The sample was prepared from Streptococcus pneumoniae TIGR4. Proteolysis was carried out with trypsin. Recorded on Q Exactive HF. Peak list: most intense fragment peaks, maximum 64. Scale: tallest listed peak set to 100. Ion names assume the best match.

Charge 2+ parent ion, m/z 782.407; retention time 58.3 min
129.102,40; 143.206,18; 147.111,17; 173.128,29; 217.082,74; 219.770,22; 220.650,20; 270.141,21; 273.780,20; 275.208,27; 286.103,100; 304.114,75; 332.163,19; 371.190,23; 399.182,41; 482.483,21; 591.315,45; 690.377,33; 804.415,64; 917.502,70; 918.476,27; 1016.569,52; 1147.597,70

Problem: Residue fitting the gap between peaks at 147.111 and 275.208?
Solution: The difference is 128.097, which corresponds to lysine (K), residue mass 128.095.

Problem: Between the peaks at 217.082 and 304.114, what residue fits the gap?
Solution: Peak-to-peak difference 87.032; matches serine (S), residue mass 87.032.

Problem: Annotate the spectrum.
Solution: b3-18 at 286.10; b3 at 304.11; b2 at 217.08; y11 at 1147.60; y9 at 917.50; y8 at 804.42; y10 at 1016.57; y6 at 591.32; b4-18 at 399.18; y1-18 at 129.10; y7 at 690.38; y2 at 275.21; internal SIM at 332.16; y1 at 147.11

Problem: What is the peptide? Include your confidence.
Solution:
- TDSIMVLNVGGSDKK (0.99)

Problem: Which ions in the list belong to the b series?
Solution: b2 and b3.

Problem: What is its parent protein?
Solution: Regulatory protein MsrR (SP_1368, A0A0H2UQH2), residues 164 to 178.